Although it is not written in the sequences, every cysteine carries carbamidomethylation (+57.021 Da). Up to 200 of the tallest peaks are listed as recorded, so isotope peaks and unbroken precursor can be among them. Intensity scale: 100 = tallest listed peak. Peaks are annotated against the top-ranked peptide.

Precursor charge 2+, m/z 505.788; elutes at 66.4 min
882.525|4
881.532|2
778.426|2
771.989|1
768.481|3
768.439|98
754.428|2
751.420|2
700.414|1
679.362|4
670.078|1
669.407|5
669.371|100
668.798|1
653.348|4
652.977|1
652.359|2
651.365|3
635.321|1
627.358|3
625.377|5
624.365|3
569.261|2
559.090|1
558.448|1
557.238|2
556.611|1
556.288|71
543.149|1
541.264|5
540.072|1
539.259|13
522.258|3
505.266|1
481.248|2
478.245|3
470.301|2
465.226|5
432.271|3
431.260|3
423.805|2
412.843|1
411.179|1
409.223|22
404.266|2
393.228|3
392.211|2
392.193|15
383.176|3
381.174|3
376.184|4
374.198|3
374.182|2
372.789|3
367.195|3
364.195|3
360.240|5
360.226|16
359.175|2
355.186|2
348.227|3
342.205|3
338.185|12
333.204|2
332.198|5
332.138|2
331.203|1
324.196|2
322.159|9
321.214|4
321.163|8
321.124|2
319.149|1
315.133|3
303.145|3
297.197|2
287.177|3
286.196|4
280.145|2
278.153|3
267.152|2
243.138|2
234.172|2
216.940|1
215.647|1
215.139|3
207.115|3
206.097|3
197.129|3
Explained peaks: 338.185 is y2 | 409.223 is y3 | 556.288 is y4 | 669.371 is y5 | 768.439 is y6 | 881.532 is y7 | 243.138 is b2 | 342.205 is b3 | 321.163 is y2-NH3 | 392.193 is y3-NH3 | 539.259 is y4-NH3 | 652.359 is y5-NH3 | 751.420 is y6-NH3 | 324.196 is b3-H2O | 215.139 is a2 | 332.198 is int(LFA) | 333.204 is int(LFA) M+1
Best candidate: EIVLFAYR - 0.99
Formula: C49H75N11O12; Explained intensity: 64%; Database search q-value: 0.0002

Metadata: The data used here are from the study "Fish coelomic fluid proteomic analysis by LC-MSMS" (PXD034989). enzyme=trypsin. Spectra from timsTOF Pro.